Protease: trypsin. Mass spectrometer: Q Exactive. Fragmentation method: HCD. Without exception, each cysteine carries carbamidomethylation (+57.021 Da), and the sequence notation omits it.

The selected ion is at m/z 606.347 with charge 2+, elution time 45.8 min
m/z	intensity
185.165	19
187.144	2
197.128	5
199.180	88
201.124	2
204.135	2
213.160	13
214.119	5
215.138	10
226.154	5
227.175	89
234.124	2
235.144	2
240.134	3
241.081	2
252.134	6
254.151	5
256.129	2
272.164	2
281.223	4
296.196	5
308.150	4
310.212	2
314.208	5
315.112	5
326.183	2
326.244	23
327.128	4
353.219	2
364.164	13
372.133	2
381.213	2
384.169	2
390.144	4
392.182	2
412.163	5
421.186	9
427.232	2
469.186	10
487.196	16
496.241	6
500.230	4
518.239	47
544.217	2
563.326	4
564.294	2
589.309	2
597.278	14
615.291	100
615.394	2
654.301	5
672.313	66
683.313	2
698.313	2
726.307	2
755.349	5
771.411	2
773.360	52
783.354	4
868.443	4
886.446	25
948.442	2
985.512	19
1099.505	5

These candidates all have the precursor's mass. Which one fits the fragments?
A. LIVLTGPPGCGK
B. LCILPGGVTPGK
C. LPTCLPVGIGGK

Option: A; peptide: LIVLTGPPGCGK. b and y ion matches: 12 for A, 1 for B and 1 for C.

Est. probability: 99%
Assignments:
int(IV-CO) 185.165
int(LT-CO) 187.144
int(LT-H2O) 197.128
a_2 199.180
y_2 204.135
int(IV) 213.160
int(LT) 215.138
b_2 227.175
int(GPP) 252.134
int(TGP) 256.129
int(VLT-H2O) 296.196
y_6^2+ 308.150
int(VLT) 314.208
int(PGC) 315.112
b_3 326.244
y_3 364.164
int(PGCG) 372.133
int(PPGC) 412.163
y_4 421.186
int(PPGCG) 469.186
y_5 518.239
y_6 615.291
y_7 672.313
y_8-H2O 755.349
y_8 773.360
y_9 886.446
y_10 985.512